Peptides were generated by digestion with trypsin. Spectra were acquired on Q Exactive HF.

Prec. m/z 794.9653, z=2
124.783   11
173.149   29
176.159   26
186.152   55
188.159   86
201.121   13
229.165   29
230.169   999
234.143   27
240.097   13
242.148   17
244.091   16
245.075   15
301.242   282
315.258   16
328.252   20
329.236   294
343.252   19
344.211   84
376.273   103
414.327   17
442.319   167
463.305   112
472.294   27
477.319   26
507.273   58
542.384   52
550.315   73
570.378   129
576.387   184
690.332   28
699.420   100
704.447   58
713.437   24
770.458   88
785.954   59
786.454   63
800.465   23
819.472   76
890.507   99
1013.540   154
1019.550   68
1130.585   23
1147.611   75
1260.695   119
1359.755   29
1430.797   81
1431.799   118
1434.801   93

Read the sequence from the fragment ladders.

Charge 2+ and m/z 794.9653 put the neutral mass of the precursor at 1587.916 Da.

y series, C-terminal residue first, counted from water plus a proton (19.018):
y1 376.273: +357.255 = K(+229.16)
y2 463.305: +87.032 = S
y3 576.387: +113.082 = L/I
y 819.472: +243.085 = perhaps D + Q, or E + N, or G + W (order unknown)
y 890.507: +71.035 = A
y 1019.550: +129.043 = E
y 1147.611: +128.061 = Q
y 1260.695: +113.084 = L/I
Whole peptide (MH+) minus the last y ion: 328.23 = V with the terminal +229.16

In the b series, reading runs from the N-terminus and begins at a proton (1.007):
b1 329.236: +328.229 = V with the terminal +229.16
b2 442.319: +113.083 = L/I
b3 570.378: +128.059 = Q
b4 699.420: +129.042 = E
b5 770.458: +71.038 = A
b 1013.540: +243.082 = perhaps D + Q, or E + N, or G + W (order unknown)
From the end of the b ladder to the whole peptide (MH+, less water): 557.37 = residues left unassigned

Partial sequence: (tmt)-VLQEA(243.082 Da)LSK(tmt). I and L are not distinguished.

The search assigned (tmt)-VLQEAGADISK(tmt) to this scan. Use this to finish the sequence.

The gap of 243.082 is GAD, calculated 243.086.
The whole peptide comes to 1587.924 Da, against 1587.916 measured.

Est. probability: 0.99
Annotated peaks:
201.121  internal IS
230.169  intact tag
242.148  internal LQ
244.091  internal GAD
301.242  a1
329.236  b1
376.273  y1
414.327  a2
442.319  b2
463.305  y2
542.384  a3
570.378  b3
576.387  y3
699.420  b4
770.458  b5
785.954  parent-H2O++
786.454  parent-NH3++
819.472  y6
890.507  y7
1013.540  b8
1019.550  y8
1130.585  y9-NH3
1147.611  y9
1260.695  y10